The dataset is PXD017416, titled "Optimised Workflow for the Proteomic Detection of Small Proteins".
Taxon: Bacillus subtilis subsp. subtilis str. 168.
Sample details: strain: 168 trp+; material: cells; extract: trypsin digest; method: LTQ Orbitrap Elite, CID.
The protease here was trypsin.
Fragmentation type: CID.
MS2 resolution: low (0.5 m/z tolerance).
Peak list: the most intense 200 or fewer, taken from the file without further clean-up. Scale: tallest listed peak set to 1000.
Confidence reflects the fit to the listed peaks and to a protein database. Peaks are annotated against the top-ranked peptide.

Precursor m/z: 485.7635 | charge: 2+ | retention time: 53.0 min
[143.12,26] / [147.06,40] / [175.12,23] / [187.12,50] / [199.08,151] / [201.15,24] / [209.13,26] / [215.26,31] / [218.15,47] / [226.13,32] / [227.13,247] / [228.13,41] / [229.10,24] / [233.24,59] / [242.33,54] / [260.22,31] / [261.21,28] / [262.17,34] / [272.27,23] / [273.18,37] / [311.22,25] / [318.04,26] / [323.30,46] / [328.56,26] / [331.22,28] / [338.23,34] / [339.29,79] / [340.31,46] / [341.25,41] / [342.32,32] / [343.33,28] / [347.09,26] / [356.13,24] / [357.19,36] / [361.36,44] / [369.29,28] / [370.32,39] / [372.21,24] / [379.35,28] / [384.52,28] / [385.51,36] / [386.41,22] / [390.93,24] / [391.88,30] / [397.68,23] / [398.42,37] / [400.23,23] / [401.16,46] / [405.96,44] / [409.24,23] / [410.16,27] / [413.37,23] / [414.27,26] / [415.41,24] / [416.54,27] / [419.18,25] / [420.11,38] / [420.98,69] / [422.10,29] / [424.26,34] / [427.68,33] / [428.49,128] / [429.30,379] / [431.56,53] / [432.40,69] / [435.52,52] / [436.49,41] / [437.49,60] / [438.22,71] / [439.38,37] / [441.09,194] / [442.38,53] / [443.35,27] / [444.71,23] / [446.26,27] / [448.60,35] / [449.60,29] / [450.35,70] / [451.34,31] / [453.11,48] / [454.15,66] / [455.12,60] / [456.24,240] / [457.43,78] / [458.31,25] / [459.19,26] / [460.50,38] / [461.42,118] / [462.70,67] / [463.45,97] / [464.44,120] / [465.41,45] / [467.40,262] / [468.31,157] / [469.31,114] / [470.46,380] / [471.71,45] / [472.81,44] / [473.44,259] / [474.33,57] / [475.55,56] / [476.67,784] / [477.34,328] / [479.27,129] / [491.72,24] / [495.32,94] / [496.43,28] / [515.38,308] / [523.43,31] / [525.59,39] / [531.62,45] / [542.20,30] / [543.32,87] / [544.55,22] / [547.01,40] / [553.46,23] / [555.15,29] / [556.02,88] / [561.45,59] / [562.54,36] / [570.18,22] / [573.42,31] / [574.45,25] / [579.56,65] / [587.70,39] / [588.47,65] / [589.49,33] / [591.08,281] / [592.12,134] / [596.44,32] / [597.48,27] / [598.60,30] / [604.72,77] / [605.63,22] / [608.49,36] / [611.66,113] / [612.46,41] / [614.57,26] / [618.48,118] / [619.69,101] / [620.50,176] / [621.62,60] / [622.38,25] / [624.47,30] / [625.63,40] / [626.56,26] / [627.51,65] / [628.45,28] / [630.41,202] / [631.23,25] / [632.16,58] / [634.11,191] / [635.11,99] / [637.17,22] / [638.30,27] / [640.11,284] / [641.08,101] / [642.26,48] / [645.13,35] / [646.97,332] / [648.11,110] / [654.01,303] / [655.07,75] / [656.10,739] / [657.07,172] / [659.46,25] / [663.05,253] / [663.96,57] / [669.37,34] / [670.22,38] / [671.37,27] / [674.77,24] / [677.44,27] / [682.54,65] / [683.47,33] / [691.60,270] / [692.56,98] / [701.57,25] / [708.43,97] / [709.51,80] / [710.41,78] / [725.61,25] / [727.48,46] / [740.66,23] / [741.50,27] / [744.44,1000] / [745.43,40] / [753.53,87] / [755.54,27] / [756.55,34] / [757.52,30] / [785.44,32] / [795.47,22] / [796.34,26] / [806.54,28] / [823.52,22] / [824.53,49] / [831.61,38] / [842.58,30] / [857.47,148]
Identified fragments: none made
ID: no peptide assigned
Precursor neutral mass: 969.512 Da